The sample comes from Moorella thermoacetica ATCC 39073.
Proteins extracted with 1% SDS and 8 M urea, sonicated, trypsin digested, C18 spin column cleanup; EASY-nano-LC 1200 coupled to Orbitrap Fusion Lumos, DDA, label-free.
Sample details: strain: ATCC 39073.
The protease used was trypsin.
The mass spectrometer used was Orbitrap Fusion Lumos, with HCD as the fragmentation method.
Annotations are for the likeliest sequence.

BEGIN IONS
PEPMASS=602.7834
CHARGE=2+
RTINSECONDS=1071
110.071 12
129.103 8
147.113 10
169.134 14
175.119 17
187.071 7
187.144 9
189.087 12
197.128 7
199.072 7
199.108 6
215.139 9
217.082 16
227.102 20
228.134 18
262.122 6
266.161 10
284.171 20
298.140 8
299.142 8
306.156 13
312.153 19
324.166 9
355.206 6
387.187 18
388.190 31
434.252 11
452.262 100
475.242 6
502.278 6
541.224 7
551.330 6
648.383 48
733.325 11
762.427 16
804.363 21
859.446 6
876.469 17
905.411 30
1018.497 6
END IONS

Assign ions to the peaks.
y1 at 175.12, y3 at 475.24, y5 at 733.33, y6 at 804.36, y7 at 905.41, y8 at 1018.50, b2 at 187.07, imm H at 110.07

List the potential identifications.
GEITAEEYHR
Probability correct: 99%
Further peaks fit a co-eluting peptide: DTLNNPVPAHK, 2+, precursor 603.32. Ions: y1 at 147.11, b2 at 217.08, y2 at 284.17, y3 at 355.21, y4 at 452.26, y5 at 551.33, y6 at 648.38, y7 at 762.43, y8 at 876.47